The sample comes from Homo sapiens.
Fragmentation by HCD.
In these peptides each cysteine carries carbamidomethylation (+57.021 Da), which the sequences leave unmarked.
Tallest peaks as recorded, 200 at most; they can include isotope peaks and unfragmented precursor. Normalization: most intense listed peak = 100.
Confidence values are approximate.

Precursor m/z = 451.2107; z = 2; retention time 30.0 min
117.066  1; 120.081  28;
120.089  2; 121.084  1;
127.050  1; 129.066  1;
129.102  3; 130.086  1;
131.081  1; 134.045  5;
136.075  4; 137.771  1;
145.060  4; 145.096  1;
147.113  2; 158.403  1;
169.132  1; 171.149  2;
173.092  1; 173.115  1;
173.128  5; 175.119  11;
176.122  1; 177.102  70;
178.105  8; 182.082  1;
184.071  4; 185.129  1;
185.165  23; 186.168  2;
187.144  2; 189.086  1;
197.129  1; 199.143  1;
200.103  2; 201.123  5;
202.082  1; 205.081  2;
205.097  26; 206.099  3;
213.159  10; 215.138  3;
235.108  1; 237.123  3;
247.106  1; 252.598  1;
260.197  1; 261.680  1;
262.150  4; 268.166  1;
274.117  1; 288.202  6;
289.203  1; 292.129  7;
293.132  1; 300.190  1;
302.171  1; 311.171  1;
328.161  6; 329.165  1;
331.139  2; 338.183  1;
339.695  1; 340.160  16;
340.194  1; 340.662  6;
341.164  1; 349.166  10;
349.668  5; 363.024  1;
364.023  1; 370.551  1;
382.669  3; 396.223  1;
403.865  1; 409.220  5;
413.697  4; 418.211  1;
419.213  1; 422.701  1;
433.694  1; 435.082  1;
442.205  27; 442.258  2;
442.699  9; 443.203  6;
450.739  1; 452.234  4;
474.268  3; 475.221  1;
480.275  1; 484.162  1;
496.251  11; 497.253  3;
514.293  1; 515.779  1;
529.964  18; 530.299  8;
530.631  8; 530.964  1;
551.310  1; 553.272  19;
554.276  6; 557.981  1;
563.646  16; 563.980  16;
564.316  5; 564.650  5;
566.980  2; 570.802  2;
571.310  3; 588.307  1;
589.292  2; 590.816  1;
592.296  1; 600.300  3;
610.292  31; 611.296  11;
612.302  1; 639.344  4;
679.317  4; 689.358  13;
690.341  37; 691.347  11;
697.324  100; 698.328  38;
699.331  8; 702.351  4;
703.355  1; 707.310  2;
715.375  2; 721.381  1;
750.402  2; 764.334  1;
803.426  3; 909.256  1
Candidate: GFSGGSFSR [0.99]
PTMs: none | Elemental formula: C39H56N12O13 | Monoisotopic mass: 900.4090 Da | Precursor mass error: -2.4 ppm | Explained intensity: 61% | Protein match: Keratin, type I cytoskeletal 10 (KRT10, P13645) | Organism: Homo sapiens | Neutral mass: 900.407 Da | Residues the ladder does not order: none
Assignments:
697.324	y7
177.102	a2
698.328	y7 iso1
610.292	y6
120.081	imm F
442.205	parent-H2O++
205.097	b2
553.272	y5
340.160	y7-H2O++
175.119	y1
611.296	y6 iso1
496.251	y4
349.166	y7++
442.699	parent-NH3++
699.331	y7 iso2
178.105	a2 iso1
292.129	b3
340.662	y7-H2O++ iso1
443.203	parent-NH3++ iso1
554.276	y5 iso1
409.220	y3
349.668	y7++ iso1
413.697	y8-H2O++
679.317	y7-H2O
184.071	int SGG-H2O
145.060	int SG
262.150	y2
497.253	y4 iso1
206.099	b2 iso1
331.139	b4-H2O
121.084	imm F iso1
612.302	y6 iso2
422.701	y8++
235.108	int FS
341.164	y7-H2O++ iso2
176.122	y1 iso1
274.117	b3-H2O
293.132	b3 iso1
202.082	int SGG
117.066	int SG-CO
127.050	int SG-H2O